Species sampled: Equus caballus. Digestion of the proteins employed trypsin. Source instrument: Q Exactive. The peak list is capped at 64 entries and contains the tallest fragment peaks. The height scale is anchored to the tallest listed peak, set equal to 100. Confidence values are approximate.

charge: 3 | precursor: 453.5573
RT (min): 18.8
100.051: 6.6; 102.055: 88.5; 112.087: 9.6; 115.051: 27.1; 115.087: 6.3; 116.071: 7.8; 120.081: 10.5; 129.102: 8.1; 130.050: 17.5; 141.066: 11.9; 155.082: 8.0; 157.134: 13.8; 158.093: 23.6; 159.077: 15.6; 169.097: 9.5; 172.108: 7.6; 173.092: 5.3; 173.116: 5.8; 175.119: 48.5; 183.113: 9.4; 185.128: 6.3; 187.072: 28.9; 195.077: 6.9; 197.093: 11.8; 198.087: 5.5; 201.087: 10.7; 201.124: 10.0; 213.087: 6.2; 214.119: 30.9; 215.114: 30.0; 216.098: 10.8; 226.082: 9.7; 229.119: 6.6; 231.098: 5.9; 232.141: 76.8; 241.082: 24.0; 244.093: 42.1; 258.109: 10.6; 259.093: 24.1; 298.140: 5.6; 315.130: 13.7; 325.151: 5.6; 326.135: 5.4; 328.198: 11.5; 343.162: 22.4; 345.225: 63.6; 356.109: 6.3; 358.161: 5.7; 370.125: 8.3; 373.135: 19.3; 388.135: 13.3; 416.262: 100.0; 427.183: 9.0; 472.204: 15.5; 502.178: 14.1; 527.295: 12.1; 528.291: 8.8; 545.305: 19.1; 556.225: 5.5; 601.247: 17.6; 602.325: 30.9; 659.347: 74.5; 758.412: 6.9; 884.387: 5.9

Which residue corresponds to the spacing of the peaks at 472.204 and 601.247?
Here the gap is 129.043, a match for glutamate (E) with its residue mass of 129.043.

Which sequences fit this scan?
1) VNEEEVGGEALGR (prob. 99%)

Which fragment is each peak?
immonium E	102.055
immonium R-17	112.087
int(GG)	115.051
int(AL-28)	157.134
y1-17	158.093
int(GE-28)	159.077
int(EA-28)	173.092
y3^2+	173.116
y1	175.119
int(AL)	185.128
int(GE)	187.072
b2-17	197.093
int(EA)	201.087
int(EV-28)	201.124
b2	214.119
y2-17	215.114
int(NE-28)	216.098
int(NE-18)	226.082
int(EV)	229.119
int(EE-28)	231.098
y2	232.141
int(EE-18)	241.082
int(NE)	244.093
int(GEA)	258.109
int(EE)	259.093
int(GGEA)	315.130
b3-18	325.151
b3-17	326.135
y3-17	328.198
b3	343.162
y3	345.225
int(EEV)	358.161
int(EEE-18)	370.125
int(NEE)	373.135
int(EEE)	388.135
y4	416.262
b4	472.204
int(NEEE)	502.178
y5-18	527.295
y5	545.305
b5	601.247
y6	602.325
y7	659.347
y8	758.412

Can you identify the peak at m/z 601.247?
The identity of the m/z 601.247 peak is b5: the first 5 residues (VNEEE), charge 1+.

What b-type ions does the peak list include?
b2, b3, b4 and b5.

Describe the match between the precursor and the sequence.
The mass error is +2.0 ppm, as the calculated m/z is 453.5564.

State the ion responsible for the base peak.
Identity of m/z 416.262: y4 - the last 4 residues (ALGR), charge 1+.